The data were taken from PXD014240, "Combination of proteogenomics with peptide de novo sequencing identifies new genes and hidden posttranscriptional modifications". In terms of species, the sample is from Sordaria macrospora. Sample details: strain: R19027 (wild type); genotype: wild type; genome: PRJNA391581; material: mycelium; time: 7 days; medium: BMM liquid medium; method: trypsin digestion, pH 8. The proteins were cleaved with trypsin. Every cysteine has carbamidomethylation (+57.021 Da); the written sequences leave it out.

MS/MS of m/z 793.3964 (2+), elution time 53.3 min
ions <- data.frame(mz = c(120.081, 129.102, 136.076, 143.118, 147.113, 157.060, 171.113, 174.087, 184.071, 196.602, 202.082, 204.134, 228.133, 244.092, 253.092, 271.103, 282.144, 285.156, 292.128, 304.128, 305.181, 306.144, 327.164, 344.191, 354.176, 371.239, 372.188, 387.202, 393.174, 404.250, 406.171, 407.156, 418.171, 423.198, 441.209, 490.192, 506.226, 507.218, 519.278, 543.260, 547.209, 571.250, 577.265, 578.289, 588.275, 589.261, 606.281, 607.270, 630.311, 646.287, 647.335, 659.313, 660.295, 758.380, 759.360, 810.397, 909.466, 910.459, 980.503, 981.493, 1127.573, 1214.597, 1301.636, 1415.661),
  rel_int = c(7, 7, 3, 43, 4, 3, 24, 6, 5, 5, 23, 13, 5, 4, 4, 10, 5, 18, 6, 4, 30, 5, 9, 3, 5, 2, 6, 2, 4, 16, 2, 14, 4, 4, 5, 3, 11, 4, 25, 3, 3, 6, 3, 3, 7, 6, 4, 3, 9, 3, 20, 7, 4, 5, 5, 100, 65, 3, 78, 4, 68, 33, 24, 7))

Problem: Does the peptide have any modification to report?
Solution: Negative.

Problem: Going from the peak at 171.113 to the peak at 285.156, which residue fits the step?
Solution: Here the gap is 114.043, a match for asparagine (N) with its residue mass of 114.043.

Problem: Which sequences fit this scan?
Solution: GINSSFAVYQDVTGK (firm, 99%)

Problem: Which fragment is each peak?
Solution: 147.113 is y1; 204.134 is y2; 305.181 is y3; 404.250 is y4; 519.278 is y5; 647.335 is y6; 810.397 is y7; 909.466 is y8; 980.503 is y9; 1127.573 is y10; 1214.597 is y11; 1301.636 is y12; 171.113 is b2; 285.156 is b3; 372.188 is b4; 129.102 is y1-H2O; 630.311 is y6-NH3; 354.176 is b4-H2O; 441.209 is b5-H2O; 588.275 is b6-H2O; 589.261 is b6-NH3; 659.313 is b7-H2O; 660.295 is b7-NH3; 758.380 is b8-H2O; 759.360 is b8-NH3; 143.118 is a2; 344.191 is a4; 174.087 is internal NS-CO; 184.071 is internal NS-H2O; 202.082 is internal NS; 228.133 is internal IN; 244.092 is internal QD; 292.128 is internal YQ; 306.144 is internal SFA; 393.174 is internal SSFA; 407.156 is internal YQD; 506.226 is internal VYQD; 120.081 is imm(F); 136.076 is imm(Y)

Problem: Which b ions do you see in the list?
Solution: b2, b3 and b4.

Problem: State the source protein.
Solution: Ketol-acid reductoisomerase, mitochondrial (SMACR_03111, A0A8S8ZUD5), residues 217 to 231.